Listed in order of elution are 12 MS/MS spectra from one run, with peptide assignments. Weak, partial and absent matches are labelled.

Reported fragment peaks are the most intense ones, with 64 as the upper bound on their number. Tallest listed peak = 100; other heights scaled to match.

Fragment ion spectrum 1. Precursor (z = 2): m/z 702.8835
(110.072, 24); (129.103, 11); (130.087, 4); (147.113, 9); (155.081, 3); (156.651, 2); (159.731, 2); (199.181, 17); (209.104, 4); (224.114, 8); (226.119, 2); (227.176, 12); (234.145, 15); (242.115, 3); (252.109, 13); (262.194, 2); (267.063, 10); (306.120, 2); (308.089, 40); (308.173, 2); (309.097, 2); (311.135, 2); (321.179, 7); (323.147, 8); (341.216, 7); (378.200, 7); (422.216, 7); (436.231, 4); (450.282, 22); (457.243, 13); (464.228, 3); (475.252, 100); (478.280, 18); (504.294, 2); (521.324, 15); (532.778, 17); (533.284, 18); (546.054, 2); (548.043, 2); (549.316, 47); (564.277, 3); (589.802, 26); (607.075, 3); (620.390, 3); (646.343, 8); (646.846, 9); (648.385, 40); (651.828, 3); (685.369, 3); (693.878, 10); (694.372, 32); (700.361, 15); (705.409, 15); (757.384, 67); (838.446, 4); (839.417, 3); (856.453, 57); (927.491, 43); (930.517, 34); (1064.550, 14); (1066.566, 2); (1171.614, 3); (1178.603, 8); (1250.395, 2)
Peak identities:
147.11	y1+
234.15	y2+
321.18	y3+
378.20	y4+
475.25	y5+
700.36	y7+
757.38	y8+
856.45	y9+
927.49	y10+
1064.55	y11+
532.78	y11++
1178.60	y12+
589.80	y12++
646.34	y13++
227.18	b2+
341.22	b3+
478.28	b4+
549.32	b5+
648.39	b6+
705.41	b7+
930.52	b9+
1171.61	b12+
129.10	y1-H2O+
130.09	y1-NH3+
457.24	y5-H2O+
838.45	y9-H2O+
839.42	y9-NH3+
199.18	a2+
450.28	a4+
521.32	a5+
620.39	a6+
693.88	precursor-H2O++
694.37	precursor-NH3++
155.08	internal GP
209.10	internal HA
224.11	internal NH-CO
226.12	internal PQ
242.12	internal PGS
252.11	internal NH
308.17	internal HAV
323.15	internal NHA
422.22	internal NHAV
436.23	internal LNHA
110.07	immonium H
533.28	y11++ iso1
646.85	y13++ iso1
Best candidate: LLNHAVGPQPGSSK
Probability correct: 75%

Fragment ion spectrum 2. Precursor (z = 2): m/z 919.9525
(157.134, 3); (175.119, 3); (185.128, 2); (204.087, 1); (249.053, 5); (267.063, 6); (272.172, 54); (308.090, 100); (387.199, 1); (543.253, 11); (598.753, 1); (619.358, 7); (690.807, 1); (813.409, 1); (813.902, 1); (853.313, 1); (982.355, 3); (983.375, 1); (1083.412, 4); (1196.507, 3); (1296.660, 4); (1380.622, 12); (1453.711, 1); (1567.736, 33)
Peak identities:
175.12	y1+
272.17	y2+
387.20	y3+
813.41	y7+
1296.66	y12+
543.25	b5+
1567.74	b15+
157.13	internal AL-CO
185.13	internal AL
Best candidate: VDRGN[+0.9840]GVQQALPTDDPR
Probability correct: 90%
Explained intensity: 43%
Stretches of unproven order: V1-N5, G6-A10, L11-D14

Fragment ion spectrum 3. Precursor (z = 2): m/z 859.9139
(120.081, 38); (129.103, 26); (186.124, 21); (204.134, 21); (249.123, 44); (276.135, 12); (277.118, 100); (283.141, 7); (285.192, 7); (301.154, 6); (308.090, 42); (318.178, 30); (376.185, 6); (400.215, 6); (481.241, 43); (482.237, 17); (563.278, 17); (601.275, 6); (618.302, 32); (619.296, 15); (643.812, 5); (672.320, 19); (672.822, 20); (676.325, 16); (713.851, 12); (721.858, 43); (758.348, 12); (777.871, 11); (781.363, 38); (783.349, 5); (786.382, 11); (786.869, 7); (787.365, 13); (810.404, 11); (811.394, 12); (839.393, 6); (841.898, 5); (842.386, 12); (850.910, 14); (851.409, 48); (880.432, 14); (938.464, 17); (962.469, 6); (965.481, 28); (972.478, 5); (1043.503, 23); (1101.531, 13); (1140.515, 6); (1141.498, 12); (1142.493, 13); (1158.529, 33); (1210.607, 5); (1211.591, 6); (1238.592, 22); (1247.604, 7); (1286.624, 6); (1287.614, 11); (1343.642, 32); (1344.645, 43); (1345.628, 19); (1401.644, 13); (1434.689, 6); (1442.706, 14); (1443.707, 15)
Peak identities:
204.13	y2+
318.18	y3+
481.24	y4+
618.30	y5+
781.36	y6+
880.43	y7+
1043.50	y8+
1158.53	y9+
1286.62	y10+
643.81	y10++
1343.64	y11+
672.32	y11++
1442.71	y12+
721.86	y12++
786.38	y13++
277.12	b2+
376.19	b3+
676.33	b6+
839.39	b7+
938.46	b8+
1101.53	b9+
1238.59	b10+
1401.64	b11+
758.35	b12++
786.87	b13++
129.10	y1-H2O+
186.12	y2-H2O+
301.15	y3-NH3+
601.28	y5-NH3+
1140.52	y9-H2O+
1141.50	y9-NH3+
777.87	y13-NH3++
249.12	a2+
811.39	a7+
850.91	precursor-H2O++
851.41	precursor-NH3++
285.19	internal VGK
120.08	immonium F
672.82	y11++ iso1
787.37	b13++ iso1
1142.49	y9-NH3+ iso1
1344.65	y11+ iso1
1443.71	y12+ iso1
Best candidate: FEVGKDYVYHYNGK
Probability correct: 99%
Explained intensity: 79%
Stretches of unproven order: none

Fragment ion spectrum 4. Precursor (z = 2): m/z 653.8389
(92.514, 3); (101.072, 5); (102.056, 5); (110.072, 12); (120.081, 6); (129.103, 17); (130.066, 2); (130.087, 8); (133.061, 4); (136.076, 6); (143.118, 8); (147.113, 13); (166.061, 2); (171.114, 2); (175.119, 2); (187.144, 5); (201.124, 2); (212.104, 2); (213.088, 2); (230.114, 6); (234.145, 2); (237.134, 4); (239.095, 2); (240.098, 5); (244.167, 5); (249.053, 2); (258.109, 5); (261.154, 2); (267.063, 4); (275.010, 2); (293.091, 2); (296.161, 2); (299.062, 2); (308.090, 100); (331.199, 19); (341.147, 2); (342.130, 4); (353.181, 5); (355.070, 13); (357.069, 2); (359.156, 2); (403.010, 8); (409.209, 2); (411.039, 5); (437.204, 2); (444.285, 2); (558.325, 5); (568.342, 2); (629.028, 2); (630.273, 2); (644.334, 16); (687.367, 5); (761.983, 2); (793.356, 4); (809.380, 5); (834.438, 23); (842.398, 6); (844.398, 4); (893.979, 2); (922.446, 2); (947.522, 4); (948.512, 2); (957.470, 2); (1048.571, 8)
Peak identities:
147.11	y1+
234.15	y2+
331.20	y3+
444.29	y4+
558.33	y5+
687.37	y6+
834.44	y7+
947.52	y8+
1048.57	y9+
258.11	b2+
359.16	b3+
129.10	y1-H2O+
130.09	y1-NH3+
409.21	y7-NH3++
240.10	b2-H2O+
341.15	b3-H2O+
342.13	b3-NH3+
957.47	b8-H2O+
101.07	a1+
230.11	a2+
644.33	precursor-H2O++
102.06	immonium E
120.08	immonium F
Best candidate: QETIFENLPSK at M+1
Probability correct: 99%
Explained intensity: 40%
Stretches of unproven order: Q1-E2

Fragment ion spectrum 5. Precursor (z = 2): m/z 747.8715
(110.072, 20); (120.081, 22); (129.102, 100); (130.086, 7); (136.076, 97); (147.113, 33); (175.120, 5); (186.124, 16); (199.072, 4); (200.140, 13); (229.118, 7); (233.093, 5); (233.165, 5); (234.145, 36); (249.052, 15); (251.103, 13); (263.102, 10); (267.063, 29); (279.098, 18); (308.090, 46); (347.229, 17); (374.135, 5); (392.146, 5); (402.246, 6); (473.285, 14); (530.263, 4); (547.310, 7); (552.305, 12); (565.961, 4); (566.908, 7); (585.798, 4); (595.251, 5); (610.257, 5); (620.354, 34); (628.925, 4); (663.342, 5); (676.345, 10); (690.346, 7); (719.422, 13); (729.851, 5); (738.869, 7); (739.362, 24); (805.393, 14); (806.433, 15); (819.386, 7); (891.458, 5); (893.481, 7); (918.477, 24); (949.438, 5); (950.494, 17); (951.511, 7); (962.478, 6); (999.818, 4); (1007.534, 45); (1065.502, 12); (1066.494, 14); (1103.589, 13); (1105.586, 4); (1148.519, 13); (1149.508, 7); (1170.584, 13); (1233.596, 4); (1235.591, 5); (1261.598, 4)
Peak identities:
147.11	y1+
234.15	y2+
347.23	y3+
547.31	y5+
676.35	y6+
805.39	y7+
918.48	y8+
1103.59	y10+
552.31	y10++
263.10	b2+
392.15	b3+
690.35	b6+
819.39	b7+
1148.52	b10+
1261.60	b11+
129.10	y1-H2O+
130.09	y1-NH3+
374.14	b3-H2O+
1233.60	a11+
738.87	precursor-H2O++
739.36	precursor-NH3++
120.08	immonium F
Best candidate: [+27.9949]-FSEGKLEEAELSK
Probability correct: 85%
Explained intensity: 40%
Stretches of unproven order: F1-S2, G4-K5, A9-E10

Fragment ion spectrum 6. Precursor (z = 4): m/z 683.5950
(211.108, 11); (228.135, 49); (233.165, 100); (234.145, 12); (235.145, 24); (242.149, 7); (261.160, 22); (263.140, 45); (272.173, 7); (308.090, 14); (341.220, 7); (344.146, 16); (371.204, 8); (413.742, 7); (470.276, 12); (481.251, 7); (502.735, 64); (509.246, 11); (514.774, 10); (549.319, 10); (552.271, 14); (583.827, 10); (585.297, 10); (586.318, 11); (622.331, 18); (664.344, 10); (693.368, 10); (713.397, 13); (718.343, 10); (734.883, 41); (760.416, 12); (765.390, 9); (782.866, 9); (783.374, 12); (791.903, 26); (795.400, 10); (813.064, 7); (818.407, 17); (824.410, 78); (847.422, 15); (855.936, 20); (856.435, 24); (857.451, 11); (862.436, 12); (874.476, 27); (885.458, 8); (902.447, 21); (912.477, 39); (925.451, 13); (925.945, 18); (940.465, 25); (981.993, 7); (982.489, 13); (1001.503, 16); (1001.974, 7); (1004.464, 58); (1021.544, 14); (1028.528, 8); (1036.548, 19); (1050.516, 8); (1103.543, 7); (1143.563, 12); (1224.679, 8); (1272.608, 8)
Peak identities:
234.15	y2+
371.20	y3+
470.28	y4+
585.30	y5+
713.40	y6+
413.74	y7++
1028.53	y9+
514.77	y9++
1143.56	y10+
1272.61	y11+
718.34	y12++
782.87	y13++
925.45	y16++
981.99	y17++
1050.52	y18++
795.40	y21+++
824.41	y22+++
261.16	b2+
862.44	b23+++
1036.55	b10-H2O+
233.17	a2+
783.37	y13++ iso1
925.95	y16++ iso1
982.49	y17++ iso1
Best candidate: FISGLNHLATLEYEDSDIKDVHSK
Probability correct: 75%

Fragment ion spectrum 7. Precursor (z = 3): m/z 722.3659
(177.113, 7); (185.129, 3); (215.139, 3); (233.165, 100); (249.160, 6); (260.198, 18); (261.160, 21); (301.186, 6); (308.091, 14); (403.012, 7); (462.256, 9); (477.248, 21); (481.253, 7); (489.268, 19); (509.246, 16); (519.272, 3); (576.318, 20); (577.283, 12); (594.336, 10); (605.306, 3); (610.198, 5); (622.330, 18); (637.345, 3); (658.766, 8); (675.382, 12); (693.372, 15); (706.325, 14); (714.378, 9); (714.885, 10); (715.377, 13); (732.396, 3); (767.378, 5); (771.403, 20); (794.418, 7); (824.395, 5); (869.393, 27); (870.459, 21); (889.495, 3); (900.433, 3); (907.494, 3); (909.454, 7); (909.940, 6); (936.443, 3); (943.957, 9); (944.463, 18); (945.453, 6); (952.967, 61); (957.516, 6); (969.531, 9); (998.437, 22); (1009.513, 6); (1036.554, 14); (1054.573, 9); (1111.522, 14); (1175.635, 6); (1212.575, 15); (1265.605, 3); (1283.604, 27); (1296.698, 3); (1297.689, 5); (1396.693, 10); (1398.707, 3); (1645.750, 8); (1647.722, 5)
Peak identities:
260.20	y2+
462.26	y4+
577.28	y5+
706.33	y6+
869.39	y7+
998.44	y8+
1111.52	y9+
1212.58	y10+
1283.60	y11+
1396.69	y12+
767.38	y13++
824.40	y14++
909.45	y16++
952.97	y17++
1009.51	y18++
261.16	b2+
1054.57	b10+
1296.70	b12+
1265.61	y11-H2O+
943.96	y17-H2O++
944.46	y17-NH3++
1036.55	b10-H2O+
519.27	b10-NH3++
233.17	a2+
185.13	internal LA
215.14	internal TL
Best candidate: FISGLNHLATLEYEDSDIK
Probability correct: 75%

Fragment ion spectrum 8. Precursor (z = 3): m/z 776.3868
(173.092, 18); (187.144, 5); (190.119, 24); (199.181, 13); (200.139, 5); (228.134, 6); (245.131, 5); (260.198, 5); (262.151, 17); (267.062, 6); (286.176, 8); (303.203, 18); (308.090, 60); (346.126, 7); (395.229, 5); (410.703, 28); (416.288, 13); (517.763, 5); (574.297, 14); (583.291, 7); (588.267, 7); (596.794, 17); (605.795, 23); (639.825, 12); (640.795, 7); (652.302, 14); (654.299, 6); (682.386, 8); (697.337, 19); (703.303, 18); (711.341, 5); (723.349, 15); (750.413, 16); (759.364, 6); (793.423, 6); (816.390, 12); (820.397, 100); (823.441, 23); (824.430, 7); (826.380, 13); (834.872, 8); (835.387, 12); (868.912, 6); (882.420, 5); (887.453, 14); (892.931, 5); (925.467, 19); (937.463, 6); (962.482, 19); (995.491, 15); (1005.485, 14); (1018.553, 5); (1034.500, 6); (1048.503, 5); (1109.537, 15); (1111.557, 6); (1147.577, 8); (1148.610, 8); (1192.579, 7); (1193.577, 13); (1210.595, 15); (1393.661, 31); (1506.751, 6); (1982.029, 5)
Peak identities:
262.15	y2+
652.30	y5+
723.35	y6+
820.40	y7+
410.70	y7++
1048.50	y9+
711.34	y12++
1018.55	b9+
1147.58	b10+
574.30	b10++
639.83	b11++
1393.66	b12+
697.34	b12++
1506.75	b13+
887.45	b8-H2O+
892.93	b16-H2O++
Best candidate: LPELVHDTLEMDIPAQFDSR at M+1
Probability correct: 90%
Explained intensity: 35%
Stretches of unproven order: L1-T8, Q16-D18, S19-R20

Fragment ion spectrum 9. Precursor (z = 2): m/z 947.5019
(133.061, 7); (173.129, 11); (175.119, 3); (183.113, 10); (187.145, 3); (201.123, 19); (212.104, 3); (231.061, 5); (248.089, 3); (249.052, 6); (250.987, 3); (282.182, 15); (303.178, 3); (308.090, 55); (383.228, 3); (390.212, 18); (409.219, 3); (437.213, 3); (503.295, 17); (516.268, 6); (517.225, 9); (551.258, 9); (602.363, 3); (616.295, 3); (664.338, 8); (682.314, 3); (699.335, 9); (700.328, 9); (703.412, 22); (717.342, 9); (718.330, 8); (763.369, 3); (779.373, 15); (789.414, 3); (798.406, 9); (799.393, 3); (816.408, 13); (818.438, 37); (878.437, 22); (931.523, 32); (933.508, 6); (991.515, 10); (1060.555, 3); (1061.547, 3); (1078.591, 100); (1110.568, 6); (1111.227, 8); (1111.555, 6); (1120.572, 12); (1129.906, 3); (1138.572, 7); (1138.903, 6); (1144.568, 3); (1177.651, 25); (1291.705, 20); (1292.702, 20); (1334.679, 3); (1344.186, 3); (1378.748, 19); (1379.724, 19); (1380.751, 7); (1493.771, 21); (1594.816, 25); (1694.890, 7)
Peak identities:
175.12	y1+
303.18	y2+
390.21	y3+
503.30	y4+
602.36	y5+
703.41	y6+
818.44	y7+
931.52	y8+
1078.59	y9+
1177.65	y10+
1291.71	y11+
1378.75	y12+
1493.77	y13+
1594.82	y14+
201.12	b2+
516.27	b5+
717.34	b7+
816.41	b8+
183.11	b2-H2O+
282.18	b3-H2O+
383.23	b4-H2O+
699.34	b7-H2O+
798.41	b8-H2O+
799.39	b8-NH3+
173.13	a2+
1292.70	y11+ iso1
Best candidate: VTVTDSNVFIDTVLSQR
Probability correct: 99%
Explained intensity: 62%
Stretches of unproven order: V1-T2

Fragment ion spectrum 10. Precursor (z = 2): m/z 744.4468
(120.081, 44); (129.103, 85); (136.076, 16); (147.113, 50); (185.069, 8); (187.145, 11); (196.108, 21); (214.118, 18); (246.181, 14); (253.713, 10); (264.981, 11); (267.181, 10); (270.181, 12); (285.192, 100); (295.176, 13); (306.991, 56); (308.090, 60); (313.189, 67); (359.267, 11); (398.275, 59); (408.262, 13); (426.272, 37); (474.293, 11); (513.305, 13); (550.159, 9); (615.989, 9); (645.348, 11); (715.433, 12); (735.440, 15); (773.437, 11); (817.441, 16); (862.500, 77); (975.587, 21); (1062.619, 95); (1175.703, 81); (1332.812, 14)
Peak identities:
147.11	y1+
246.18	y2+
359.27	y3+
474.29	y4+
715.43	y6+
862.50	y7+
975.59	y8+
1062.62	y9+
1175.70	y10+
214.12	b2+
313.19	b3+
426.27	b4+
513.31	b5+
196.11	b2-H2O+
295.18	b3-H2O+
408.26	b4-H2O+
129.10	a1+
285.19	a3+
398.28	a4+
735.44	precursor-H2O++
270.18	internal GVL
120.08	immonium F
Best candidate: [+27.9949]-KGVLSIFQLDLVK
Probability correct: 85%
Explained intensity: 78%
Stretches of unproven order: K1-G2, Q8-L9

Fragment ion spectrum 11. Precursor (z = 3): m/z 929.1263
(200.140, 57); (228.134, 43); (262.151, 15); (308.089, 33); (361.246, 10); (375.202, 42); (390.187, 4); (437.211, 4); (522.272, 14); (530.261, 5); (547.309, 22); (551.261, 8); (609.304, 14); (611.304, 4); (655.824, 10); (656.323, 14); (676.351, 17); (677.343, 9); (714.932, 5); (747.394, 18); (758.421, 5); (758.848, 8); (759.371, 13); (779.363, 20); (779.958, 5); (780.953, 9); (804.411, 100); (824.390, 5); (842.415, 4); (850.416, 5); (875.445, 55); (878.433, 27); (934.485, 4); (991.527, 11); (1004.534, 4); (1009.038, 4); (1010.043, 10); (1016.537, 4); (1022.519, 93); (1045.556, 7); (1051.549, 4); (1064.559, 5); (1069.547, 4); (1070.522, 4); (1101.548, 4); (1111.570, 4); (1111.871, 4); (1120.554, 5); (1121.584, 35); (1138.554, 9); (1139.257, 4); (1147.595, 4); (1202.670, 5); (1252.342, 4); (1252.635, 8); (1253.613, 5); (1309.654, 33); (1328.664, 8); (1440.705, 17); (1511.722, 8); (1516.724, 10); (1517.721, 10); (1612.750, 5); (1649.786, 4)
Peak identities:
361.25	y3+
547.31	y5+
676.35	y6+
747.39	y7+
804.41	y8+
875.45	y9+
1022.52	y10+
1121.58	y11+
1252.64	y12+
1309.65	y13+
228.13	b2+
375.20	b3+
522.27	b4+
609.30	b5+
1069.55	b9+
1328.66	b12+
1138.55	b10-H2O+
200.14	a2+
Best candidate: NIFFSPYSISTAM[+15.9949]GMVFAGAEGETLK at M+1
Probability correct: 85%
Explained intensity: 62%
Stretches of unproven order: N1-I2, P6-I9, S10-A12, G22-E23, T24-K26

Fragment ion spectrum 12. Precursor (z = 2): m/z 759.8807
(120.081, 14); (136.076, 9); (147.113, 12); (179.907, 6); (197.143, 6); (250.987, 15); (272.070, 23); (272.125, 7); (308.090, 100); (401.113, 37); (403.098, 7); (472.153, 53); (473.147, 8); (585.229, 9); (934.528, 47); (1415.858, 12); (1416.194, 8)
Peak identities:
147.11	y1+
934.53	y8+
272.07	b3+
401.11	b4+
472.15	b5+
585.23	b6+
272.13	internal AEA
120.08	immonium F
Best candidate: C[+39.9949]GAEAIEFGEILVK
Probability correct: 40%

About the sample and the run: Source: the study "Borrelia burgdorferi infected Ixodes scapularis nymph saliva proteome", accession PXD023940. The study identifies saliva proteins secreted by Ixodes scapularis nymph ticks, uninfected or infected with Borrelia burgdorferi, to find candidates linked to Lyme disease transmission. Saliva was collected non-invasively from unfed nymphs, from nymphs fed on rabbits every 12 h through 72 h, and from replete-fed nymphs. Each time point was analysed by LC-MS/MS in triplicate. Sample conditions: organism: Ixodes scapularis; material: saliva. The proteins had been digested by trypsin. Instrument for these spectra: Q Exactive.